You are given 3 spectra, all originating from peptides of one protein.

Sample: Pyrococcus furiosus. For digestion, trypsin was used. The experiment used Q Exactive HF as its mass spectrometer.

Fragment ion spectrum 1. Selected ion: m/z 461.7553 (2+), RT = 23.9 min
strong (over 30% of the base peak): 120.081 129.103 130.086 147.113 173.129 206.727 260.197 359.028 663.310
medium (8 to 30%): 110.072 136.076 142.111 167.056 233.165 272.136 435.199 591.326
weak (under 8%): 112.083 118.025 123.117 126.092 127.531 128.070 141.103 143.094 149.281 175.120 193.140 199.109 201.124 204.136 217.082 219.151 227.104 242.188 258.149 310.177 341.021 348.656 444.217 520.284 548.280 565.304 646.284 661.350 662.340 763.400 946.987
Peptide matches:
* RDYLDLK (prob. 0.98)
Fragment matches:
129.103: y1-H2O
130.086: y1-NH3
136.076: imm. Y
147.113: y1
242.188: y2-H2O
260.197: y2
272.136: b2
435.199: b3
548.280: b4
646.284: b5-NH3
663.310: b5

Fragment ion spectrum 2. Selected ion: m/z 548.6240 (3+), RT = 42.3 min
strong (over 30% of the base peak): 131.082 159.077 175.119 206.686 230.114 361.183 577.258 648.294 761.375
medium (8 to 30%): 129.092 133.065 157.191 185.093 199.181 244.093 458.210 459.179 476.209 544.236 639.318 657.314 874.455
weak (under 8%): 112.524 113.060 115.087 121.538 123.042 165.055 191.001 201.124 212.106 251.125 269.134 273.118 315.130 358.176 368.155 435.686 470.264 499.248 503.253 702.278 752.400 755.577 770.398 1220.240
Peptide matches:
* SAAAGADLLIIATDADR (prob. 0.99)
Fragment matches:
131.082: a2
159.077: b2
175.119: y1
212.106: b3-H2O
230.114: b3
244.093: internal GAD
273.118: y2-NH3
315.130: internal AGAD
358.176: b5
361.183: y3
459.179: y4-NH3
476.209: y4
544.236: b7
577.258: y5
639.318: b8-H2O
648.294: y6
657.314: b8
752.400: b9-H2O
761.375: y7
770.398: b9
874.455: y8

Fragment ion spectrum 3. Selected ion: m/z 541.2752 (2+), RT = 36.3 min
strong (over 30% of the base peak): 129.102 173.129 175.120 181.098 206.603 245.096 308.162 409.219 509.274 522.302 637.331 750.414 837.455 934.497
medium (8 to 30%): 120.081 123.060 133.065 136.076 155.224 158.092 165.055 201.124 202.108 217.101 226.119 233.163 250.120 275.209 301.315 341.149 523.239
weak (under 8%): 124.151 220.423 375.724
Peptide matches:
* M[+15.9949]PSIDIFSR (prob. 0.90)
Fragment matches:
120.081: imm. F
158.092: y1-NH3
173.129: internal SI-CO
175.120: y1
181.098: b2-CH4SO
201.124: internal SI
217.101: a2
245.096: b2
409.219: y3
509.274: prec-CH4SO(2+)
522.302: y4
637.331: y5
750.414: y6
837.455: y7
934.497: y8

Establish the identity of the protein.
Toprim domain-containing protein (PF1867, Q8TZW0).

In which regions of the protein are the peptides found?
SAAAGADLLIIATDADR (50-66), RDYLDLK (132-138), MPSIDIFSR (205-213).

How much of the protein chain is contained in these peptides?
Covered residues: 33/289 (11%).